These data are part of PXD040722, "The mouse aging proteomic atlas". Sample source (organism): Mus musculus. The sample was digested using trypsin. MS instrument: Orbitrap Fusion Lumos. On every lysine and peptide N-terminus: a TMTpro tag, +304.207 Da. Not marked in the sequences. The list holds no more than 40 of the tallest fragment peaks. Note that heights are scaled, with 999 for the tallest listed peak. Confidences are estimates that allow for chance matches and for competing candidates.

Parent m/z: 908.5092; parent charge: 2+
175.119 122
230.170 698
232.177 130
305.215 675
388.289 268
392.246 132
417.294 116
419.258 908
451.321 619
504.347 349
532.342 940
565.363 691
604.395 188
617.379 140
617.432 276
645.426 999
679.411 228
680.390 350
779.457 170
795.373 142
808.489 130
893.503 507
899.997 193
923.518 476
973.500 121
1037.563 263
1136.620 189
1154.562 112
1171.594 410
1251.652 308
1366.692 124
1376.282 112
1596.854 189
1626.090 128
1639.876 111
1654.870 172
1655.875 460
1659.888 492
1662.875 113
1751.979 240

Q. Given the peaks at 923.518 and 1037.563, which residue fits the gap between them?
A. With a residue mass of 114.043, asparagine (N) matches the gap of 114.045.

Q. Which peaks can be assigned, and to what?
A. tag ion at 305.215, b1 at 419.258, y1 at 451.321, a2 at 504.347, b2 at 532.342, y2 at 565.363, a3 at 617.432, b3 at 645.426, y3 at 680.390, y4 at 779.457, b4 at 808.489, y5 at 893.503, p-NH3²⁺ at 899.997, b5 at 923.518, b6 at 1037.563, b7 at 1136.620, y7-NH3 at 1154.562, y7 at 1171.594, b8 at 1251.652

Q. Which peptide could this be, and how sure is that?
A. NLIYDNVDNK
Match confidence: confident

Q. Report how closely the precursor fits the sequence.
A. Calculated m/z 908.5085 implies an error of +0.8 ppm.

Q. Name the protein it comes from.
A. Plakophilin-3 (Pkp3, Q9QY23), residues 387 to 396.